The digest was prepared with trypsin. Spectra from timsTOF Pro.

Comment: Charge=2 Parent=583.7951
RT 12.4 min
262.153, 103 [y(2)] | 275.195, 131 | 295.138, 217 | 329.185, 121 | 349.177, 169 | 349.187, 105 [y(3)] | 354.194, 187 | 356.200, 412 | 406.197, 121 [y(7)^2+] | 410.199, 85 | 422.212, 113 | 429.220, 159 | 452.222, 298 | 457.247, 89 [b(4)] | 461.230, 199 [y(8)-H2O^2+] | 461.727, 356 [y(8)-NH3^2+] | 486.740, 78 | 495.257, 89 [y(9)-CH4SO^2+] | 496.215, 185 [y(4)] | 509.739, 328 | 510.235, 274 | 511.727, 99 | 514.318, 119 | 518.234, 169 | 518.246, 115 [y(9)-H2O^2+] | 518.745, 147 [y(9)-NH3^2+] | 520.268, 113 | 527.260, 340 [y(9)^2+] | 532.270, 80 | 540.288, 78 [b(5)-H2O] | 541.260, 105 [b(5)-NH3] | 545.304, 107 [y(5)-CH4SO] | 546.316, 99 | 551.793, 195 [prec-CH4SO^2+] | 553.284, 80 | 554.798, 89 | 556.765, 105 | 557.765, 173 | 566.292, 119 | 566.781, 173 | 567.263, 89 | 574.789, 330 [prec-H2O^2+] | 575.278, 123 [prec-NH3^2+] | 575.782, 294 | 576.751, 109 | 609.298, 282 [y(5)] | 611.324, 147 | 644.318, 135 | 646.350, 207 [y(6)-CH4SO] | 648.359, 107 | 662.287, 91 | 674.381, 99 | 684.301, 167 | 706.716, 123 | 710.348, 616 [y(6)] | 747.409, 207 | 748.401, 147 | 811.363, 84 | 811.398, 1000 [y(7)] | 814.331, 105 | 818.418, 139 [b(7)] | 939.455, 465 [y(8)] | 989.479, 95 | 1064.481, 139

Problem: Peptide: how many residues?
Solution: Residue count: 10.

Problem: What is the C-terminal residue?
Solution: R = arginine.

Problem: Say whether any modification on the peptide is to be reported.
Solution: Yes, it bears oxidation on M7.

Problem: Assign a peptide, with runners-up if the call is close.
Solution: LNQTTLM[Oxidation]SSR [very high]

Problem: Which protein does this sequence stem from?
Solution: Cytochrome c oxidase subunit 2 (MT-CO2, P68530), residues 179 to 188; it is shared, with other genes numbering 4.

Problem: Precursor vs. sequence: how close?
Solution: Expected m/z 583.7953; deviation -0.4 ppm.

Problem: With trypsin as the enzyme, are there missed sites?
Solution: No site was missed.

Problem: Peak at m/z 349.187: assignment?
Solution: m/z 349.187 is identified as y(3), representing the last 3 residues (SSR), charge 1+.